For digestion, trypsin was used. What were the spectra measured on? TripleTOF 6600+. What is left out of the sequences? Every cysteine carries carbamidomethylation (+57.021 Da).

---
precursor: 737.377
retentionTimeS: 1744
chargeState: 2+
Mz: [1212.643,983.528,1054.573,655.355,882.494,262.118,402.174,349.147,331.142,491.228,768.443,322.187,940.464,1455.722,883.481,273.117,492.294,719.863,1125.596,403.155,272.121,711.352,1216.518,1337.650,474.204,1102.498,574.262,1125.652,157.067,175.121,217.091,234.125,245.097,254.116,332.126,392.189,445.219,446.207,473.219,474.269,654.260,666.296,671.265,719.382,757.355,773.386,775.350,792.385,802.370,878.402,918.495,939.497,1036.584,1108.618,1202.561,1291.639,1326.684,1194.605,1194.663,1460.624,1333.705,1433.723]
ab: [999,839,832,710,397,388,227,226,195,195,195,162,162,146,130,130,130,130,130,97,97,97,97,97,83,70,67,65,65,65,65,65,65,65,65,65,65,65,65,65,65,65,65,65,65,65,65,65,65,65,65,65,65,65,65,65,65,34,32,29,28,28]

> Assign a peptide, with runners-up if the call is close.
FNSAATNLYAVFR [firm, 99%]

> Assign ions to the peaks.
1212.643: y11, 983.528: y8, 1054.573: y9, 655.355: y5, 882.494: y7, 262.118: b2, 402.174: b4-H2O, 349.147: b3, 331.142: b3-H2O, 491.228: b5, 768.443: y6, 322.187: y2, 492.294: y4, 1125.596: y10, 403.155: b4-NH3, 474.204: b5-NH3, 574.262: b6-H2O, 175.121: y1, 234.125: a2, 245.097: b2-NH3, 332.126: b3-NH3, 473.219: b5-H2O, 802.370: b8-NH3, 1326.684: y12, 1194.605: y11-H2O

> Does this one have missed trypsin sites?
Missed cleavages: none.